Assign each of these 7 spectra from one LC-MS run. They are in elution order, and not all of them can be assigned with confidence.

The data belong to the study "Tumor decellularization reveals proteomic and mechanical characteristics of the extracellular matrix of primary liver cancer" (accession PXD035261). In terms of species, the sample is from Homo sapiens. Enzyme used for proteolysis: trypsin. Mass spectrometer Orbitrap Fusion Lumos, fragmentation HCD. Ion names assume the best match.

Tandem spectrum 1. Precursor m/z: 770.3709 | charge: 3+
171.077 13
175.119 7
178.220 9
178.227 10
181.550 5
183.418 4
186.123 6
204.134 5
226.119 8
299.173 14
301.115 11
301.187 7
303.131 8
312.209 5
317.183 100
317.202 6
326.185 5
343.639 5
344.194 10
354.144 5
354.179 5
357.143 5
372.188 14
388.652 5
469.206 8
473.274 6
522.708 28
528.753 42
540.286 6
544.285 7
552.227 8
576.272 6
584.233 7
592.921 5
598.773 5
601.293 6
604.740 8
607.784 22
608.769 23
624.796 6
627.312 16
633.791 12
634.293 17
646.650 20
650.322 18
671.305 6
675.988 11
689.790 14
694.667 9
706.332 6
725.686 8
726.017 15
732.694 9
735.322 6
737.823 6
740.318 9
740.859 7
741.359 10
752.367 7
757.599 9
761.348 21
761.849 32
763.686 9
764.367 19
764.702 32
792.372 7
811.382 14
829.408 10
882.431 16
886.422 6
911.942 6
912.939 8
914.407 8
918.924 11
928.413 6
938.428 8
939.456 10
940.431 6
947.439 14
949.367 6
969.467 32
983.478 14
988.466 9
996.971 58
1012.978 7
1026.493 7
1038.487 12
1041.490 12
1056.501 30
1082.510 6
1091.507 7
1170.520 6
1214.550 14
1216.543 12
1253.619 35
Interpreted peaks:
y2 +GK: 204.134
y3 +P(ox): 317.183
y5 +GV: 473.274
y9: 829.408
y10 +G: 886.422
y12 +P(ox)G: 1056.501
y12^2: 528.753
y20^2: 912.939
y21^2 +P(ox): 969.467
y22^2 +S: 1012.978
y23^2 +G: 1041.490
y23^3: 694.667
b5: 372.188
b11: 939.456
b14 +KGE: 1253.619
b14^2: 627.312
b17^2 +P(ox)GG: 740.859
b21^2: 918.924
b22^2 +G: 947.439
b23^2 +V: 996.971
y2-18: 186.123
y3-18: 299.173
y12-18: 1038.487
b5-18: 354.179
b22-18^2: 938.428
b23-17^2: 988.466
a5: 344.194
precursor-18^3: 764.367
precursor-17^3: 764.702
internal-P(ox)G: 171.077
internal-GADG: 301.115
internal-GEP(ox)G: 357.143
internal-P(ox)GGP(ox)GA: 469.206
b17^2 13C: 741.359
Top hit: GGLGSP(ox)GPKGDKGEP(ox)GGP(ox)GADGVP(ox)GK
Confidence: about even

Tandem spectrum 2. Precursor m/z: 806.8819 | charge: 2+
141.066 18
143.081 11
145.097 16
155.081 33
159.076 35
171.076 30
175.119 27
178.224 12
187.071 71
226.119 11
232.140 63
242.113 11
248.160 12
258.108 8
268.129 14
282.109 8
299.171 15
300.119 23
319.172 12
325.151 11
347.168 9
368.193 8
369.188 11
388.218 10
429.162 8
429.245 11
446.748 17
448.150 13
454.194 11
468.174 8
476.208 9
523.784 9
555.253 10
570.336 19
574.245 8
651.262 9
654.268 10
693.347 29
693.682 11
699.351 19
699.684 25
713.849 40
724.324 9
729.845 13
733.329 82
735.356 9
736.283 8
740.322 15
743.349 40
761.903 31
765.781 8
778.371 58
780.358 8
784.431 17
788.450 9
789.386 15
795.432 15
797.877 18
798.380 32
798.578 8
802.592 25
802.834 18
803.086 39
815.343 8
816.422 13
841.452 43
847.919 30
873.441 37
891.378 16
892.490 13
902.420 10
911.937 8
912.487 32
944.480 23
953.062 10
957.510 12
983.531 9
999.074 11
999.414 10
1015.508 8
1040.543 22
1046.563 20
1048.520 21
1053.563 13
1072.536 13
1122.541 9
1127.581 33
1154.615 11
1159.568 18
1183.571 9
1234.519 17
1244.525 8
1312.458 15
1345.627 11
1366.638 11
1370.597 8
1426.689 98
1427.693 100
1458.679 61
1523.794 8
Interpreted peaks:
y1 +R: 175.119
y3 +GS: 319.172
y8: 816.422
y9 +G: 873.441
y10 +A: 944.480
y11 +A: 1015.508
y12 +G: 1072.536
y13 +S: 1159.568
y15 +GE: 1345.627
y16 +P(ox): 1458.679
y16^2: 729.845
y17^2 +P: 778.371
b2 +GP: 155.081
b3 +P(ox): 268.129
b4 +G: 325.151
b5 +E: 454.194
b9: 740.322
precursor-18^2: 797.877
internal-AGP(ox): 242.113
internal-P(ox)GE-18: 282.109
internal-P(ox)GE: 300.119
precursor-18^2 13C: 798.380
Top hit: GPP(ox)GESGAAGP(ox)TGP(ox)IGSR
Confidence: more likely than not

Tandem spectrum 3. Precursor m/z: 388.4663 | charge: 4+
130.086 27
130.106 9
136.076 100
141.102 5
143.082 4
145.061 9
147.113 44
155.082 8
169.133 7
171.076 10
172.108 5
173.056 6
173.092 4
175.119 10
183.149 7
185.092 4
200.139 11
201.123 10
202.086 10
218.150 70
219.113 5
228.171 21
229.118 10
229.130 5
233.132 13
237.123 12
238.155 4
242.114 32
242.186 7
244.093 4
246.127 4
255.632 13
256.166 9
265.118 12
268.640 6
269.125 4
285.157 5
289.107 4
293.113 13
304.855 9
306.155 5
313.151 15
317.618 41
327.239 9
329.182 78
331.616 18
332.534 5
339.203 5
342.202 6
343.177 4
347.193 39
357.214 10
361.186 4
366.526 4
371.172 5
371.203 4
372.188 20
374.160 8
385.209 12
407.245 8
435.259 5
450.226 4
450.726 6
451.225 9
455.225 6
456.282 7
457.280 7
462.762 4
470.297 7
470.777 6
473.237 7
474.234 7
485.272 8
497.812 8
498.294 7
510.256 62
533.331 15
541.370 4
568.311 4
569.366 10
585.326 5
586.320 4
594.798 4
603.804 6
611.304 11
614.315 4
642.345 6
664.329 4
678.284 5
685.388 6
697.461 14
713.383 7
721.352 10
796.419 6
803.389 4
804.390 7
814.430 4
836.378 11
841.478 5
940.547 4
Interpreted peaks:
y1 +K: 147.113
y2 +A: 218.150
y3 +E: 347.193
y4 +Y: 510.256
y4^2: 255.632
y5 +T: 611.304
y5^2: 306.155
b2 +VK: 228.171
b3 +V: 327.239
b4 +E: 456.282
b5 +L: 569.366
b6 +K: 697.461
b8^2 +N(deam)G: 435.259
b9 +A: 940.547
b9^2: 470.777
y1-17: 130.086
y2-18: 200.139
y2-17: 201.123
y3-18: 329.182
y6-18: 664.329
y7-18: 721.352
y8-18: 836.378
y11-18^2: 603.804
a5: 541.370
internal-N(deam)G-28: 145.061
internal-AT-18: 155.082
internal-N(deam)G: 173.056
internal-AT: 173.092
internal-VE: 229.118
internal-TY-28: 237.123
internal-LK: 242.186
internal-N(deam)GA: 244.093
internal-TY: 265.118
internal-YE: 293.113
internal-KVE-18: 339.203
internal-VEL: 342.202
internal-KVE: 357.214
internal-KN(deam)GA: 372.188
internal-KVEL: 470.297
immonium Y: 136.076
Top hit: VKVELKN(deam)GATYEAK
Confidence: highly likely

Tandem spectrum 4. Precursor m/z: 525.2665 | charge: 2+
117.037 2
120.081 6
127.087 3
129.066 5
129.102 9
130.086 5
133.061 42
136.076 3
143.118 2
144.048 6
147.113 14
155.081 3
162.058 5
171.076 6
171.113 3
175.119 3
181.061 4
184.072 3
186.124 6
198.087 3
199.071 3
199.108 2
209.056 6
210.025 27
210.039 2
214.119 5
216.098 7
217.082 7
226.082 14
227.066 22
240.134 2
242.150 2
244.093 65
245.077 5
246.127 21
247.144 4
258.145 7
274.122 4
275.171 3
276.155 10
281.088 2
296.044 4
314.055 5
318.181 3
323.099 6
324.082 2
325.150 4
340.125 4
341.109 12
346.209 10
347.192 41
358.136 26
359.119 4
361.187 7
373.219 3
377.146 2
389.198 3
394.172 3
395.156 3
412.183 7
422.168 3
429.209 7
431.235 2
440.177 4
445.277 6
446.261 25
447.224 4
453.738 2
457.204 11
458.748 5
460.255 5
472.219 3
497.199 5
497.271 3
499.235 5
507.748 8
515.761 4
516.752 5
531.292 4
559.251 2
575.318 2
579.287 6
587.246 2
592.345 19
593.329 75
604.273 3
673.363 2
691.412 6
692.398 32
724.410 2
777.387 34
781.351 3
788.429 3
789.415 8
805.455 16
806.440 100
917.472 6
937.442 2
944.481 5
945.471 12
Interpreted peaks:
y1 +K: 147.113
y2 +Q(deam): 276.155
y3 +A: 347.192
y4 +V: 446.261
y5 +F: 593.329
y6 +V: 692.398
y7 +N: 806.440
b2 +DQ: 244.093
b3 +N: 358.136
b4 +V: 457.204
b5 +F: 604.273
y1-18: 129.102
y1-17: 130.086
y2-18: 258.145
y7-17: 789.415
y8-17: 917.472
b2-18: 226.082
b2-17: 227.066
b3-18: 340.125
b3-17: 341.109
b4-17: 440.177
b5-17: 587.246
a2: 216.098
a4: 429.209
precursor-17^2: 516.752
internal-VA-28: 143.118
internal-VA: 171.113
internal-NV-28: 186.124
internal-NV: 214.119
internal-VF: 247.144
internal-FVA: 318.181
internal-NVF: 361.187
internal-FVAQ(deam): 447.224
internal-NVFV: 460.255
immonium F: 120.081
Top hit: DQNVFVAQ(deam)K
Confidence: almost certain

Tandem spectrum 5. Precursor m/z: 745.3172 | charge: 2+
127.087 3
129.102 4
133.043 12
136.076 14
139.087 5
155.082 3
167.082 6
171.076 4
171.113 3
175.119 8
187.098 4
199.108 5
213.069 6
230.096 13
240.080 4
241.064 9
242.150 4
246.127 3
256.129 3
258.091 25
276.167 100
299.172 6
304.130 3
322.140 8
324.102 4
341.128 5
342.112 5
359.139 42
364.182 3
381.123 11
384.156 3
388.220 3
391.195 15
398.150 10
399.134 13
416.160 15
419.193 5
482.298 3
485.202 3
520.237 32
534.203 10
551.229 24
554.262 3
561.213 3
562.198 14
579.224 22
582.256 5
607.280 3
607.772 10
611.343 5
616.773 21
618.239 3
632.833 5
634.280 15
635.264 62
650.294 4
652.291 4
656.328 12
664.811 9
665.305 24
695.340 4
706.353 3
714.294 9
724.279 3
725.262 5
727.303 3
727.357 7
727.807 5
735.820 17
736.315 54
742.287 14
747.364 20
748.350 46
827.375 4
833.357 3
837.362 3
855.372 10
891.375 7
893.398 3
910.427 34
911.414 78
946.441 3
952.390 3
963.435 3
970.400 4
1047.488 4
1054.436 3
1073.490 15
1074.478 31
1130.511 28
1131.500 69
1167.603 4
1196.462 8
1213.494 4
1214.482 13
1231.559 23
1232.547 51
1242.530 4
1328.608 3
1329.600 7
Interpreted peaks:
y1 +R: 175.119
y2 +T: 276.167
y3 +D: 391.195
y4 +E: 520.237
y5 +N(deam): 635.264
y6 +L: 748.350
y7 +Y: 911.414
y8 +Y: 1074.478
y9 +G: 1131.500
y10 +T: 1232.547
y10^2: 616.773
y11 +P: 1329.600
y11^2: 665.305
b2 +C(cam)P: 258.091
b3 +T: 359.139
b4 +G: 416.160
b5 +Y: 579.224
b6 +Y: 742.287
b7 +L: 855.372
b8 +N(deam): 970.400
y5-17: 618.239
y7-18: 893.398
y10-18^2: 607.772
b2-18: 240.080
b3-18: 341.128
b4-18: 398.150
b5-18: 561.213
b6-18: 724.279
b7-18: 837.362
b8-18: 952.390
b10-18: 1196.462
a1: 133.043
a2: 230.096
a5: 551.229
a6: 714.294
a7: 827.375
precursor-18^2: 736.315
internal-PT-28: 171.113
internal-PT: 199.108
internal-PTG: 256.129
internal-TGY-18: 304.130
internal-TGY: 322.140
internal-GYY: 384.156
internal-PTGY: 419.193
internal-TGYY: 485.202
internal-PTGYY: 582.256
internal-PTGYYL: 695.340
immonium Y: 136.076
Top hit: C(cam)PTGYYLN(deam)EDTR
Confidence: almost certain

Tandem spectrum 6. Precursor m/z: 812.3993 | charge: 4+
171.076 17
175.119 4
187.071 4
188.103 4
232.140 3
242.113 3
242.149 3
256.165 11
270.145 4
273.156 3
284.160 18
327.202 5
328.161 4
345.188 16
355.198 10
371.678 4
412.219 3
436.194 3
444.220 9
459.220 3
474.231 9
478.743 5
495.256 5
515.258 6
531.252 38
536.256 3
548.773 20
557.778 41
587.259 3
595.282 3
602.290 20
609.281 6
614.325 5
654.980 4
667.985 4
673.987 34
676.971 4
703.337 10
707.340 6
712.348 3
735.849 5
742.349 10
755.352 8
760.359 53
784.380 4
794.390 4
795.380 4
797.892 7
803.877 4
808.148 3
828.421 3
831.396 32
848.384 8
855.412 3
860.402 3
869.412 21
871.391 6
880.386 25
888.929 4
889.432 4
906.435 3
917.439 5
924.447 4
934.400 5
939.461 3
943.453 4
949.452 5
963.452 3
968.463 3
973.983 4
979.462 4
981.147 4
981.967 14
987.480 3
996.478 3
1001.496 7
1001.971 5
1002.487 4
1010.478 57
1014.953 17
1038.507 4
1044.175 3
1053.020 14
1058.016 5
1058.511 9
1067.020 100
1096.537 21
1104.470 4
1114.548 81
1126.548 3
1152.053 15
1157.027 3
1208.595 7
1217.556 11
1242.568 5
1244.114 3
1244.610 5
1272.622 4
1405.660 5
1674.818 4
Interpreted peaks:
y1 +R: 175.119
y2 +G: 232.140
y3 +P(ox): 345.188
y4 +E: 474.231
y5 +G: 531.252
y6 +A: 602.290
y7 +T: 703.337
y8 +G: 760.359
y9 +A: 831.396
y11 +GL: 1001.496
y12 +P(ox): 1114.548
y12^2: 557.778
y13^2 +L: 614.325
b2 +GE: 187.071
b5 +SGK: 459.220
b10: 871.391
b10^2: 436.194
b12^2 +LS: 536.256
b15^2 +GER: 707.340
b16^2 +G: 735.849
b17^2 +P: 784.380
b19^2 +P(ox)G: 869.412
b21^2 +PQ: 981.967
b21^3: 654.980
b22^2 +G: 1010.478
b22^3: 673.987
b23^2 +L: 1067.020
b25^2 +P(ox)G: 1152.053
b26^2 +L: 1208.595
b27^2 +A: 1244.114
b28^2 +G: 1272.622
y3-17: 328.161
y8-18: 742.349
y8-18^2: 371.678
y12-18: 1096.537
y12-18^2: 548.773
b19-18^2: 860.402
b22-17^2: 1001.971
b23-18^2: 1058.016
b23-17^2: 1058.511
precursor-17^4: 808.148
internal-P(ox)G: 171.076
internal-P(ox)GA: 242.113
internal-KP(ox): 242.149
internal-SGK: 273.156
internal-GLP(ox): 284.160
internal-P(ox)GLA: 355.198
internal-QGLP(ox): 412.219
b27^2 13C: 1244.610
Top hit: GESGKP(ox)GANGLSGERGPP(ox)GPQGLP(ox)GLAGTAGEP(ox)GR
Confidence: about even

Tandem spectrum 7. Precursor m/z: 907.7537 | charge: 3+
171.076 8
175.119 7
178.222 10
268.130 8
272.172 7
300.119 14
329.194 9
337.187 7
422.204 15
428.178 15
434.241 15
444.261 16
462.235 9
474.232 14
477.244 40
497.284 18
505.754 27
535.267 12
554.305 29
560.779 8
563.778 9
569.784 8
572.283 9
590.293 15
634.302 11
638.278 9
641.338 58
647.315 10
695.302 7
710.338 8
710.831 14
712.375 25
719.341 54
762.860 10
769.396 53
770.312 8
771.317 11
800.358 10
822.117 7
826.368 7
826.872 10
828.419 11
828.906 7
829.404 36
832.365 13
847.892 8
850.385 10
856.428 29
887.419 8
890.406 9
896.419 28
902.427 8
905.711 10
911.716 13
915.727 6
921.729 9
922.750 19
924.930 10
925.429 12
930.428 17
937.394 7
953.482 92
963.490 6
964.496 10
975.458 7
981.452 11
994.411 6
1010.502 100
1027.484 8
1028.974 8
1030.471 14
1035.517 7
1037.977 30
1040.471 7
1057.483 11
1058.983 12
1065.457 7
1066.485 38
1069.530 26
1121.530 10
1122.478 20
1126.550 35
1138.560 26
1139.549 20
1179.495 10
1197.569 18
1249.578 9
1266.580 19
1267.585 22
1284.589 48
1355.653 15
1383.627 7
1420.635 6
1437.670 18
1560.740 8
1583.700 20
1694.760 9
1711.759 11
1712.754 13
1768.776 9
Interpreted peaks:
y1 +R: 175.119
y2 +P: 272.172
y3 +G: 329.194
y5 +PA: 497.284
y6 +G: 554.305
y7 +S: 641.338
y8 +A: 712.375
y9 +G: 769.396
y10 +S: 856.428
y11 +P: 953.482
y11^2: 477.244
y12 +G: 1010.502
y12^2: 505.754
y13 +Q: 1138.560
y13^2: 569.784
y14^2 +E: 634.302
y16 +P(ox)G: 1437.670
y16^2: 719.341
y17^2 +S: 762.860
y19^2 +P(ox)G: 847.892
y20^2 +P: 896.419
y21^2 +G: 924.930
y22^2 +P(ox): 981.452
y23^2 +P(ox): 1037.977
y24^2 +G: 1066.485
b5: 462.235
b6 +Q: 590.293
b7 +G: 647.315
b10 +P(ox)P(ox)G: 930.428
b11 +P: 1027.484
b14 +P(ox)GS: 1284.589
b17 +P(ox)GE: 1583.700
b18 +Q: 1711.759
b19 +G: 1768.776
y13-17: 1121.530
y13-18^2: 560.779
y16-17: 1420.635
y16-18^2: 710.338
y16-17^2: 710.831
y20-18^2: 887.419
y23-18^2: 1028.974
y24-18^2: 1057.483
b6-18: 572.283
b14-18: 1266.580
a5: 434.241
internal-GP(ox): 171.076
internal-P(ox)GP: 268.130
internal-P(ox)GE: 300.119
internal-P(ox)GEQ: 428.178
y21^2 13C: 925.429
b14-18 13C: 1267.585
b18 13C: 1712.754
Top hit: GFSGLQGP(ox)P(ox)GPP(ox)GSP(ox)GEQGPSGASGPAGPR
Confidence: more likely than not